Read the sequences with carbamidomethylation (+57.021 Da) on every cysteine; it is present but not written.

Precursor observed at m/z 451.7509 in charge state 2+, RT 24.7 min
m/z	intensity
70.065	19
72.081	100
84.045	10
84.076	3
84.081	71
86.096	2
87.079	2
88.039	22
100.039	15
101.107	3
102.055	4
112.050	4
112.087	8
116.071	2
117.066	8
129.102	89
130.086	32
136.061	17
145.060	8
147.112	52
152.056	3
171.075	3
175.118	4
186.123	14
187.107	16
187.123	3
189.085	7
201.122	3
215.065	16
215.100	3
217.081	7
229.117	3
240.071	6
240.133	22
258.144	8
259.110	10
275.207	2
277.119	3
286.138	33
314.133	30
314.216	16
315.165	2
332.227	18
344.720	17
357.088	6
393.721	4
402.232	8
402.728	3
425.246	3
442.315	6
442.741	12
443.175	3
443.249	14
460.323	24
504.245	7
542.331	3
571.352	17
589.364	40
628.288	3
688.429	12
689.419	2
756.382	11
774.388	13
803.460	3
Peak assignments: immonium V = 72.081, immonium E-H2O = 84.045, immonium K-NH3 = 84.081, immonium D = 88.039, b1 = 100.039, immonium K = 101.107, immonium E = 102.055, y1-H2O = 129.102, y1-NH3 = 130.086, y1 = 147.112, int KG = 186.123, int DV-CO = 187.107, int VE-CO = 201.122, b2 = 215.065, int DV = 215.100, int VE = 229.117, int EK-H2O = 240.133, int EK = 258.144, y2 = 275.207, b5++ = 286.138, b3 = 314.133, y3-H2O = 314.216, int EKG = 315.165, y3 = 332.227, y6++ = 344.720, y7-NH3++ = 393.721, y7++ = 402.232, y4-H2O = 442.315, prec-H2O++ = 442.741, b4 = 443.175, y4 = 460.323, y5-H2O = 571.352, y5 = 589.364, b6 = 628.288, y6 = 688.429, b7 = 756.382, y7 = 803.460
Peptide matches:
- [Acetyl]-GDVEKGKK, 0.99
Precursor mass error: +0.4 ppm
Bond coverage: 7 of 7
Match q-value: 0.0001
Precursor neutral mass: 901.487 Da
Residues whose order the peaks leave open: none

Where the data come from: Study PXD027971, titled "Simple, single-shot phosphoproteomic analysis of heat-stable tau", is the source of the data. Species listed for the study: Macaca mulatta and Rattus norvegicus. Peptides were produced with trypsin as the protease. Tandem mass spectra were obtained on Q Exactive.